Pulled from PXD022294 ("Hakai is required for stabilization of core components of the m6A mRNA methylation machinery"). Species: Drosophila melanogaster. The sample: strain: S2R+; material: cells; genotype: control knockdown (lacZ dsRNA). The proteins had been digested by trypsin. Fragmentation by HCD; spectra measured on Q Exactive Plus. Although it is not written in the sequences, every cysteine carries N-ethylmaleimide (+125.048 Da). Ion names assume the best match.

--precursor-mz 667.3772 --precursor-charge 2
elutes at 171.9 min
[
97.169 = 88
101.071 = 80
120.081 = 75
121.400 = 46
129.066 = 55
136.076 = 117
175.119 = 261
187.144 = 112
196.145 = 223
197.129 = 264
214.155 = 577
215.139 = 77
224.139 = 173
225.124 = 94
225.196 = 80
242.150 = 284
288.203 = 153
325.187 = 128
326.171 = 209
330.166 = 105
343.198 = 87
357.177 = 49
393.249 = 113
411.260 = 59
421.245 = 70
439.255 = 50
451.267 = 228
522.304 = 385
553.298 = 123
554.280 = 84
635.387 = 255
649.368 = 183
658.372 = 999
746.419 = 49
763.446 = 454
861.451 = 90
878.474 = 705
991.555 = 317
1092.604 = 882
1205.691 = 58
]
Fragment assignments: 175.119 -> y1, 288.203 -> y2, 451.267 -> y3, 522.304 -> y4, 635.387 -> y5, 763.446 -> y6, 878.474 -> y7, 991.555 -> y8, 1092.604 -> y9, 1205.691 -> y10, 242.150 -> b2, 343.198 -> b3, 746.419 -> y6-NH3, 861.451 -> y7-NH3, 224.139 -> b2-H2O, 225.124 -> b2-NH3, 325.187 -> b3-H2O, 326.171 -> b3-NH3, 439.255 -> b4-NH3, 553.298 -> b5-H2O, 554.280 -> b5-NH3, 101.071 -> a1, 214.155 -> a2, 658.372 -> p-H2O++, 187.144 -> int LT-CO, 197.129 -> int LT-H2O, 215.139 -> int LT, 330.166 -> int TLD, 357.177 -> int LDQ, 136.076 -> Imm-Y
Possible sequences:
- QLTLDQLAYIR | 99%
PTMs: none
Molecular formula: C60H100N16O18
Theoretical neutral mass: 1332.7402 Da
Intensity explained: 88%
Backbone bonds with an ion: 10 of 10
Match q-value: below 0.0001
Protein match: DNA replication licensing factor Mcm2 (Mcm2, P49735)